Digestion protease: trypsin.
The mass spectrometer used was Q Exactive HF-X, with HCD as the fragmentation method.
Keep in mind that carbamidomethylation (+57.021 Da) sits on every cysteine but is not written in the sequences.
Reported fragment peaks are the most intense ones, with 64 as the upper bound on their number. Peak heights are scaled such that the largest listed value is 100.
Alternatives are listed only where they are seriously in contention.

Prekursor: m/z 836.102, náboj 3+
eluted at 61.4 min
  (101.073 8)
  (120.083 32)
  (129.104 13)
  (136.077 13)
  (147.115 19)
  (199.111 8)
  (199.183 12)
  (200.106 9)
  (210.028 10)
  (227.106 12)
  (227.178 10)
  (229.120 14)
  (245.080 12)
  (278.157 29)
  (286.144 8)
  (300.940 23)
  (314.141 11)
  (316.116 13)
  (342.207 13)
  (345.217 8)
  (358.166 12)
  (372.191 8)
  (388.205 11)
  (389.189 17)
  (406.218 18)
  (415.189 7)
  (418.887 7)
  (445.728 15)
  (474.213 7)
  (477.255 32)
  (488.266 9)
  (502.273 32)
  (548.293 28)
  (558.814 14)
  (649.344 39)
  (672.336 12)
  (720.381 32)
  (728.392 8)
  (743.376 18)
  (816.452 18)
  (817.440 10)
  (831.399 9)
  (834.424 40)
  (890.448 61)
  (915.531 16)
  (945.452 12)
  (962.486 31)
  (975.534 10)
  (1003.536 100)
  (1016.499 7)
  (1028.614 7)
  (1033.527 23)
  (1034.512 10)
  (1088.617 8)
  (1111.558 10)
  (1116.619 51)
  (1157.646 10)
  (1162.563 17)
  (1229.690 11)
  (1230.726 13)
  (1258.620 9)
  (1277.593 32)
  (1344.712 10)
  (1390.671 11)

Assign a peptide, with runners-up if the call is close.
GRTLEDAFIILDEAQNATAAQMK
Certainty: firm
Alternative assignments: none close

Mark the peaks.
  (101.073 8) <Q immonium>
  (120.083 32) <F immonium>
  (129.104 13) <y1-H2O>
  (136.077 13) <?>
  (147.115 19) <y1>
  (199.111 8) <?>
  (199.183 12) <int. II-CO>
  (200.106 9) <int. AQ>
  (210.028 10) <?>
  (227.106 12) <?>
  (227.178 10) <int. II>
  (229.120 14) <int. LD>
  (245.080 12) <int. ED>
  (278.157 29) <y2>
  (286.144 8) <?>
  (300.940 23) <?>
  (314.141 11) <?>
  (316.116 13) <int. EDA>
  (342.207 13) <int. ILD>
  (345.217 8) <?>
  (358.166 12) <int. LED>
  (372.191 8) <b7 2+>
  (388.205 11) <y3-H2O>
  (389.189 17) <y3-NH3>
  (406.218 18) <y3>
  (415.189 7) <?>
  (418.887 7) <?>
  (445.728 15) <b8 2+>
  (474.213 7) <?>
  (477.255 32) <y4>
  (488.266 9) <?>
  (502.273 32) <b9 2+>
  (548.293 28) <y5>
  (558.814 14) <b10 2+>
  (649.344 39) <y6>
  (672.336 12) <b6>
  (720.381 32) <y7>
  (728.392 8) <b13-H2O 2+>
  (743.376 18) <b7>
  (816.452 18) <?>
  (817.440 10) <?>
  (831.399 9) <?>
  (834.424 40) <y8>
  (890.448 61) <b8>
  (915.531 16) <?>
  (945.452 12) <y9-NH3>
  (962.486 31) <y9>
  (975.534 10) <a9>
  (1003.536 100) <b9>
  (1016.499 7) <y10-NH3>
  (1028.614 7) <?>
  (1033.527 23) <y10>
  (1034.512 10) <?>
  (1088.617 8) <a10>
  (1111.558 10) <?>
  (1116.619 51) <b10>
  (1157.646 10) <?>
  (1162.563 17) <y11>
  (1229.690 11) <?>
  (1230.726 13) <?>
  (1258.620 9) <?>
  (1277.593 32) <y12>
  (1344.712 10) <?>
  (1390.671 11) <y13>

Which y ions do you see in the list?
y1, y2, y3, y4, y5, y6, y7, y8, y9, y10, y11, y12 and y13.

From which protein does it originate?
PhoH-like protein (CKN69_09720, A0A2R8A032, Carnobacterium divergens), residues 227 to 249 (shared; other genes: 1).

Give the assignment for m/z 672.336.
m/z 672.336 is assigned as b6, that is, the first 6 residues (GRTLED), charge 1+.

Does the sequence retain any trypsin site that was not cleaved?
The sequence shows 1: after R2.